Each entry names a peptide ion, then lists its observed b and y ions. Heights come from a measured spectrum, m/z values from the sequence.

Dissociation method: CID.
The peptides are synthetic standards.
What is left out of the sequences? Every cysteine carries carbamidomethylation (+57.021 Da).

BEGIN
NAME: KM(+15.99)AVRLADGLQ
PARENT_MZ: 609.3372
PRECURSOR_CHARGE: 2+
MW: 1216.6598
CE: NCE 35
ProductMz|Intensity|Annotation
260.160|90|y2
317.182|20|y3
358.218|10|b6(2+)
393.736|20|b7(2+)
446.243|20|b4
451.250|300|b8(2+)
479.761|110|b9(2+)
503.246|120|y5
536.303|759|b10(2+)
545.290|130|y10(2+)
602.344|100|b5
616.330|20|y6
715.428|250|b6
772.431|60|y7
786.465|100|b7
871.500|30|y8
901.492|130|b8
942.537|160|y9
958.514|260|b9
1071.598|999|b10
1089.572|220|y10
END

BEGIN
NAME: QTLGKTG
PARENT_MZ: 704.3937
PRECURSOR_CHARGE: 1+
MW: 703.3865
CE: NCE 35
ProductMz|Intensity|Annotation
230.114|50|b2
305.182|81|y3
343.198|101|b3
362.203|172|y4
400.219|192|b4
475.287|262|y5
528.314|484|b5
576.335|262|y6
629.362|999|b6
END

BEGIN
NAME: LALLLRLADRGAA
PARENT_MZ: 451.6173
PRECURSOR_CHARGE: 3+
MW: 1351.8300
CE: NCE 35
ProductMz|Intensity|Annotation
185.128|120|b2
298.213|40|b3
340.745|30|b6(2+)
374.215|20|y4
411.297|30|b4
415.236|30|y8(2+)
432.805|30|b8(2+)
471.778|160|y9(2+)
489.242|20|y5
528.320|170|y10(2+)
560.279|10|y6
584.862|999|y11(2+)
620.380|170|y12(2+)
632.398|10|b12(2+)
673.363|20|y7
END

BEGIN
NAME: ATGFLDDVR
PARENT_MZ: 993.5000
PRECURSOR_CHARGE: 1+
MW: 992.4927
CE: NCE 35
ProductMz|Intensity|Annotation
377.182|60|b4
389.214|849|y3
490.266|100|b5
504.241|130|y4
605.293|30|b6
720.320|100|b7
764.394|240|y6
819.388|310|b8
821.415|999|y7
922.463|140|y8
END

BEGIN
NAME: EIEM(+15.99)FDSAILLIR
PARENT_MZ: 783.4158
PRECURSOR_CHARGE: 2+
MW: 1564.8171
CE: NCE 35
ProductMz|Intensity|Annotation
243.134|10|b2
288.203|360|y2
372.177|20|b3
401.287|649|y3
514.371|999|y4
519.212|50|b4
597.831|80|y10(2+)
627.455|360|y5
662.352|380|y11(2+)
666.280|100|b5
698.492|230|y6
718.895|30|y12(2+)
868.339|30|b7
900.551|599|y8
939.376|80|b8
1047.620|509|y9
1052.460|240|b9
1165.545|180|b10
1194.655|180|y10
1278.629|180|b11
1323.698|70|y11
1391.713|160|b12
END

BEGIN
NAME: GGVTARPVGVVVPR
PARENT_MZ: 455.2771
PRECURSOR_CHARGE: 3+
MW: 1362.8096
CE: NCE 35
ProductMz|Intensity|Annotation
186.124|20|y3(2+)
214.119|70|b3
235.658|30|y4(2+)
272.172|50|y2
285.192|20|y5(2+)
313.703|20|y6(2+)
315.166|70|b4
369.716|50|b8(2+)
371.240|110|y3
386.203|20|b5
398.227|20|b9(2+)
411.763|170|y8(2+)
447.761|20|b10(2+)
470.309|170|y4
489.814|70|y9(2+)
497.296|70|b11(2+)
525.333|190|y10(2+)
542.305|30|b6
546.830|40|b12(2+)
575.856|999|y11(2+)
625.391|20|y12(2+)
626.398|40|y6
738.426|20|b8
795.447|20|b9
894.516|20|b10
END

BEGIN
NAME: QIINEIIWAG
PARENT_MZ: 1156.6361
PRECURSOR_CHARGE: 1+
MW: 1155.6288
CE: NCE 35
ProductMz|Intensity|Annotation
598.320|20|b5
711.404|140|b6
824.488|220|b7
915.493|10|y8
1010.567|470|b8
1081.604|999|b9
END

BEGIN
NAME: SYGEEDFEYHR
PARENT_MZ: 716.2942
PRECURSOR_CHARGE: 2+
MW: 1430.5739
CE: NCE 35
ProductMz|Intensity|Annotation
251.103|60|b2
308.124|50|b3
312.178|110|y2
433.693|10|y6(2+)
437.167|40|b4
475.241|320|y3
498.215|50|y7(2+)
562.736|60|y8(2+)
566.209|30|b5
591.247|999|y9(2+)
604.284|240|y4
629.238|20|b10(2+)
672.778|100|y10(2+)
681.236|90|b6
751.352|400|y5
828.305|30|b7
866.379|410|y6
957.347|50|b8
995.422|420|y7
1120.411|30|b9
1124.464|70|y8
1181.486|370|y9
1257.469|100|b10
END

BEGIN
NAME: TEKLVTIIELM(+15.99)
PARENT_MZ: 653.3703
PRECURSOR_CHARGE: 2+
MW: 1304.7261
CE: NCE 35
ProductMz|Intensity|Annotation
231.098|30|b2
279.137|230|y2
359.193|20|b3
408.180|190|y3
472.277|60|b4
514.305|70|b9(2+)
521.264|959|y4
538.325|60|y9(2+)
570.847|100|b10(2+)
571.345|739|b5
602.846|20|y10(2+)
634.348|140|y5
672.393|110|b6
735.396|629|y6
785.477|999|b7
834.464|50|y7
898.561|649|b8
947.548|40|y8
1027.603|270|b9
1075.643|60|y9
1140.688|240|b10
END

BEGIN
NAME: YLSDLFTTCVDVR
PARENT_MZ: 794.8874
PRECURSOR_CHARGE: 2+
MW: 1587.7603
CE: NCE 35
ProductMz|Intensity|Annotation
274.187|160|y2
277.155|70|b2
364.187|30|b3
389.214|120|y3
479.214|140|b4
488.283|80|y4
555.784|20|y9(2+)
592.298|240|b5
648.313|450|y5
656.814|80|y11(2+)
713.356|20|y12(2+)
739.366|290|b6
749.361|410|y6
840.414|110|b7
850.409|889|y7
941.461|90|b8
997.477|999|y8
1101.492|50|b9
1110.561|160|y9
1200.561|80|b10
1225.588|100|y10
1312.620|340|y11
1315.588|170|b11
1414.656|60|b12
END

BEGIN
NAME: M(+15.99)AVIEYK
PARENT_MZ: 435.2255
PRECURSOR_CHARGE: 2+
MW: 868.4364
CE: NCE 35
ProductMz|Intensity|Annotation
147.113|28|y1
219.080|394|b2
310.176|760|y2
318.148|563|b3
326.189|28|y5(2+)
439.219|28|y3
552.303|999|y4
560.275|310|b5
651.371|676|y5
722.408|113|y6
723.338|84|b6
END

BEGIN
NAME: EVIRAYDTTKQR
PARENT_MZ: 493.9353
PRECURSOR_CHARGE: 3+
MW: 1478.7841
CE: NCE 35
ProductMz|Intensity|Annotation
175.119|30|y1
266.664|61|y4(2+)
303.178|121|y2
317.188|999|y5(2+)
374.701|61|y6(2+)
431.272|212|y3
456.233|91|y7(2+)
474.743|30|b8(2+)
532.320|121|y4
569.341|61|b5
626.344|363|y10(2+)
633.368|182|y5
675.878|61|y11(2+)
748.395|61|y6
847.431|303|b7
END

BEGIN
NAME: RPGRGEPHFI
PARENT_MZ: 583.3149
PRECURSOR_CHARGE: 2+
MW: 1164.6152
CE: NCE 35
ProductMz|Intensity|Annotation
254.161|210|b2
279.170|70|y2
311.183|50|b3
327.178|80|b6(2+)
375.704|20|b7(2+)
416.229|40|y3
428.227|200|y7(2+)
444.233|310|b8(2+)
456.738|50|y8(2+)
467.284|160|b4
505.264|200|y9(2+)
513.282|559|y4
517.768|999|b9(2+)
524.305|190|b5
653.348|300|b6
699.346|50|y6
750.401|40|b7
887.459|40|b8
912.469|270|y8
1009.521|280|y9
1034.528|10|b9
END